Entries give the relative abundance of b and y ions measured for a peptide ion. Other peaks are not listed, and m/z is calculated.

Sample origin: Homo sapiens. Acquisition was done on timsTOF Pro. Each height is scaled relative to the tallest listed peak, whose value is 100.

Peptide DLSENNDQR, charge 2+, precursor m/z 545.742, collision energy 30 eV
• 303.178	66 [y2]
• 418.204	100 [y3]
• 532.247	61 [y4]
• 646.290	81 [y5]
• 775.333	86 [y6]
• 788.306	29 [b7]
• 862.365	38 [y7]

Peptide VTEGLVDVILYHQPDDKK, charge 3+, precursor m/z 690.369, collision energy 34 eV
• 390.235	56 [y3]
• 505.262	54 [y4]
• 572.293	72 [y9++]
• 602.314	56 [y5]
• 628.835	58 [y10++]
• 714.367	42 [b7]
• 730.373	57 [y6]
• 735.883	100 [y12++]
• 785.417	75 [y13++]
• 867.432	6 [y7]
• 870.470	47 [y15++]
• 934.991	81 [y16++]
• 985.515	96 [y17++]
• 1030.495	16 [y8]
• 1143.579	40 [y9]
• 1256.663	44 [y10]
• 1355.732	24 [y11]

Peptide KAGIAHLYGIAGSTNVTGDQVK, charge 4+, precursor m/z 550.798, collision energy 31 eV
• 346.216	100 [b7++]
• 374.240	52 [y3]
• 427.748	57 [b8++]
• 456.259	68 [b9++]
• 489.267	59 [y4]
• 546.288	50 [y5]
• 578.341	71 [b6]
• 620.346	71 [b13++]
• 645.338	42 [y13++]
• 647.336	73 [y6]
• 691.425	45 [b7]
• 746.404	31 [y7]
• 854.488	60 [b8]
• 860.447	62 [y8]
• 911.510	7 [b9]
• 1095.631	64 [b11]

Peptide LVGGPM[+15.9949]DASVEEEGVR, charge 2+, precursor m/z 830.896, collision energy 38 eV
• 270.181	74 [b3]
• 327.203	65 [b4]
• 331.209	64 [y3]
• 460.251	39 [y4]
• 589.294	65 [y5]
• 686.318	45 [b7]
• 718.337	34 [y6]
• 757.355	63 [b8]
• 817.405	37 [y7]
• 904.437	64 [y8]
• 975.474	40 [y9]
• 1090.501	43 [y10]
• 1201.541	33 [b12]
• 1237.536	76 [y11]
• 1334.589	100 [y12]
• 1391.611	16 [y13]
• 1448.632	15 [y14]

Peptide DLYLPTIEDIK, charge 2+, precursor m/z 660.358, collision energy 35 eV
• 375.224	49 [y3]
• 504.266	60 [y4]
• 602.318	100 [b5]
• 617.350	87 [y5]
• 718.398	40 [y6]
• 815.451	50 [y7]
• 928.535	36 [y8]

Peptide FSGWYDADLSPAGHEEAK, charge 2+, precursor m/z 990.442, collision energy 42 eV
• 613.294	96 [y5]
• 641.272	83 [b5]
• 756.299	60 [b6]
• 827.336	40 [b7]
• 838.405	55 [y8]
• 925.437	89 [y9]
• 942.363	100 [b8]
• 1038.521	44 [y10]
• 1055.447	24 [b9]
• 1142.479	30 [b10]
• 1153.548	42 [y11]
• 1224.585	44 [y12]
• 1502.676	40 [y14]

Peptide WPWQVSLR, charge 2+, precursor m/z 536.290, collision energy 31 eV
• 284.139	18 [b2]
• 288.203	10 [y2]
• 375.235	6 [y3]
• 470.219	6 [b3]
• 474.303	59 [y4]
• 598.277	3 [b4]
• 602.362	96 [y5]
• 697.346	5 [b5]
• 788.441	100 [y6]
• 885.494	91 [y7]

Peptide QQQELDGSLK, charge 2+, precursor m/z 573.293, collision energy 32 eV
• 260.197	65 [y2]
• 347.229	44 [y3]
• 404.250	100 [y4]
• 519.277	89 [y5]
• 632.361	32 [y6]
• 742.337	68 [b6]
• 761.404	94 [y7]
• 889.463	46 [y8]
• 1017.521	56 [y9]

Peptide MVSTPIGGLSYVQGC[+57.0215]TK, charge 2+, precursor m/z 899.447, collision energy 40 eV
• 231.116	72 [b2]
• 419.196	55 [b4]
• 465.213	65 [y4]
• 593.271	100 [y5]
• 629.333	45 [b6]
• 686.354	66 [b7]
• 692.340	32 [y6]
• 855.403	44 [y7]
• 942.435	66 [y8]
• 1169.562	61 [y11]
• 1205.623	94 [b12]
• 1379.699	35 [y13]

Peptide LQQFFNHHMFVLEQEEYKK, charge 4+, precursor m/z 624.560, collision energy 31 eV
• 438.271	35 [y3]
• 458.227	45 [b7++]
• 517.277	43 [b4]
• 567.314	44 [y4]
• 592.277	56 [b9++]
• 665.811	48 [b10++]
• 696.356	100 [y5]
• 715.345	92 [b11++]
• 771.887	50 [b12++]
• 824.415	27 [y6]
• 953.457	16 [y7]
• 989.978	31 [y15++]
• 1063.512	76 [y16++]
• 1066.542	34 [y8]
• 1165.610	11 [y9]
• 1312.678	38 [y10]

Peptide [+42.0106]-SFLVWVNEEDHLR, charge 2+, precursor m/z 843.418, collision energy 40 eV
• 390.202	71 [b3]
• 425.262	8 [y3]
• 489.271	87 [b4]
• 540.289	60 [y4]
• 669.331	59 [y5]
• 675.350	84 [b5]
• 774.419	61 [b6]
• 798.374	21 [y6]
• 912.417	44 [y7]
• 1011.485	80 [y8]
• 1197.565	27 [y9]
• 1296.633	100 [y10]

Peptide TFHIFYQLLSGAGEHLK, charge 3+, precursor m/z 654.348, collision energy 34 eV
• 386.182	48 [b3]
• 456.251	71 [y9++]
• 469.232	96 [b7++]
• 499.266	34 [b4]
• 526.298	46 [y4]
• 583.320	59 [y5]
• 646.335	100 [b5]
• 654.343	46 [b11++]
• 654.357	37 [y6]
• 711.378	40 [y7]
• 798.410	31 [y8]
• 809.398	64 [b6]
• 911.495	65 [y9]
• 937.457	44 [b7]
• 1024.579	56 [y10]
• 1050.541	68 [b8]